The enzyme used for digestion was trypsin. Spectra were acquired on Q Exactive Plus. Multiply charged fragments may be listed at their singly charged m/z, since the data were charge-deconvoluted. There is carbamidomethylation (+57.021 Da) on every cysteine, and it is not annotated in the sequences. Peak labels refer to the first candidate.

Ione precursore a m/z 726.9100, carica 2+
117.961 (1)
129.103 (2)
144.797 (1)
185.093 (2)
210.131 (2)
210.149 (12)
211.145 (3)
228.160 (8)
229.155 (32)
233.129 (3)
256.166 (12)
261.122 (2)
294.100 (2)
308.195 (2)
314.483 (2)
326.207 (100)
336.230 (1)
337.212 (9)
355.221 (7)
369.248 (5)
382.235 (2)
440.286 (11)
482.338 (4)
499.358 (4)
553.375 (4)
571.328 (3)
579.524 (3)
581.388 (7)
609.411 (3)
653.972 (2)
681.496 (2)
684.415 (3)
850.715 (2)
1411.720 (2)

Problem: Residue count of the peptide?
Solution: 14 residues.

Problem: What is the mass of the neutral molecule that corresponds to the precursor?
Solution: 1451.805 Da, from (m/z − 1.00728) × 2.

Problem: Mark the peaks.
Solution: 229.16: y2 +PL; 326.21: y3 +P; 256.17: b3 +AAL; 369.25: b4 +L; 440.29: b5 +A; 553.38: b6 +L; 684.42: b7 +M; 211.15: y2-18; 308.20: y3-18; 185.09: internal SP

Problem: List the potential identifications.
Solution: AALLALMLNESPPL (confidence 99%)

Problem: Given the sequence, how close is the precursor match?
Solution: The m/z should be 726.9102 in theory, so the error is -0.2 ppm.

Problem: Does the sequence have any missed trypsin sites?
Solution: It has none.

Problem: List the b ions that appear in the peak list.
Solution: b3, b4, b5, b6 and b7.